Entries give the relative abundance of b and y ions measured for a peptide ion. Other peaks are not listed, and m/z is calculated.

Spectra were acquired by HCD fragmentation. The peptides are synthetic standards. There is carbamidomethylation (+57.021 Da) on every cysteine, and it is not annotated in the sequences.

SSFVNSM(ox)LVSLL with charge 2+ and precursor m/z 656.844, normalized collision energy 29
132.102(780) [y1]
175.071(160) [b2]
245.186(1000) [y2]
322.140(520) [b3]
332.218(400) [y3]
421.208(260) [b4]
535.251(270) [b5]
769.319(400) [b7]
882.403(680) [b8]
981.471(240) [b9]
1068.503(230) [b10]

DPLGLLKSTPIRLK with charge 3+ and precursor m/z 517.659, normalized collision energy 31
147.113(20) [y1]
213.087(270) [b2]
313.721(210) [y5(2+)]
326.171(120) [b3]
383.193(100) [b4]
407.761(20) [y7(2+)]
416.298(30) [y3]
471.808(120) [y8(2+)]
496.277(70) [b5]
528.350(130) [y9(2+)]
529.382(50) [y4]
584.892(80) [y10(2+)]
609.361(80) [b6]
613.403(1000) [y11(2+)]
626.435(520) [y5]
669.945(500) [y12(2+)]
727.482(70) [y6]
814.515(310) [y7]
824.488(30) [b8]
942.609(100) [y8]

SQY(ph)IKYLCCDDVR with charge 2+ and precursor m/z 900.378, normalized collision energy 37
175.119(160) [y1]
216.098(580) [b2]
274.187(630) [y2]
389.214(150) [y3]
459.128(1000) [b3]
504.241(30) [y4]
572.212(100) [b4]
614.776(40) [y9(2+)]
664.272(80) [y5]
792.833(30) [y11(2+)]
824.303(260) [y6]
863.370(60) [b6]
937.387(390) [y7]
976.454(20) [b7]
1100.450(620) [y8]
1228.545(380) [y9]
1341.629(130) [y10]
1584.659(20) [y11]

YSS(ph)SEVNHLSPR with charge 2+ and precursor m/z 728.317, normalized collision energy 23
251.103(110) [b2]
272.172(570) [y2]
359.204(1000) [y3]
472.288(270) [y4]
519.770(750) [y9(2+)]
603.269(770) [y10(2+)]
609.347(270) [y5]
634.176(130) [b5]
646.785(280) [y11(2+)]
723.390(570) [y6]
822.458(440) [y7]
847.287(160) [b7]
951.501(160) [y8]
984.346(180) [b8]
1038.533(440) [y9]
1097.430(630) [b9]
1184.462(210) [b10]

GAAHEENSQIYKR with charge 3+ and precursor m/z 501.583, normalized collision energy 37
129.066(130) [b2]
175.119(440) [y1]
200.103(20) [b3]
233.642(60) [y3(2+)]
290.184(50) [y4(2+)]
303.214(180) [y2]
337.162(120) [b4]
397.730(40) [y6(2+)]
398.665(130) [b8(2+)]
454.751(20) [y7(2+)]
466.204(170) [b5]
466.277(1000) [y3]
519.272(20) [y8(2+)]
579.361(760) [y4]
583.794(50) [y9(2+)]
595.247(220) [b6]
652.323(70) [y10(2+)]
687.842(10) [y11(2+)]
707.420(140) [y5]
709.290(220) [b7]
794.452(70) [y6]
796.322(130) [b8]
908.495(40) [y7]
924.381(70) [b9]
1037.537(40) [y8]
1166.580(40) [y9]

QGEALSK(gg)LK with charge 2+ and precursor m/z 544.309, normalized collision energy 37
147.113(190) [y1]
186.087(100) [b2]
260.197(220) [y2]
315.130(110) [b3]
351.729(10) [y5(2+)]
386.167(20) [b4]
471.256(20) [b8(2+)]
502.335(240) [y3]
589.367(1000) [y4]
702.451(420) [y5]
773.488(310) [y6]
902.531(110) [y7]
941.505(20) [b8]
959.552(130) [y8]